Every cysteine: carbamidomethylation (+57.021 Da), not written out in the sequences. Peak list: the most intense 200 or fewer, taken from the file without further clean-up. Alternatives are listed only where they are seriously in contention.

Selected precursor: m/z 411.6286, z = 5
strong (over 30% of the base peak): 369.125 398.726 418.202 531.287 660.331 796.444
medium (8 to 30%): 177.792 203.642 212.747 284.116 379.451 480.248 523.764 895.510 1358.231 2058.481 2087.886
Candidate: KGIHNFVVISGGGKELGGER
ID confidence: strong
Mods: none | Matched intensity: 70% | Bonds covered: 7 of 19 | Residues the ladder does not order: K1-V7, G11-K14, G17-R20
Annotated peaks:
ion	m/z
b7++	398.73
y4+	418.20
y10++	480.25
y11++	523.76
y5+	531.29
y6+	660.33
b7+	796.44
b8+	895.51

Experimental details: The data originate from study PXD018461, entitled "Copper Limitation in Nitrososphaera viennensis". Organism of origin: Nitrososphaera viennensis EN76. Experimental condition: strain: EN76; material: cells; treatment: copper limitation (TETA chelator); time: 13 days; extract: TRIzol protein extract. Proteins were subjected to digestion with trypsin. The mass spectrometer was Q Exactive Plus. Note that fragments of known charge are reported as if singly charged.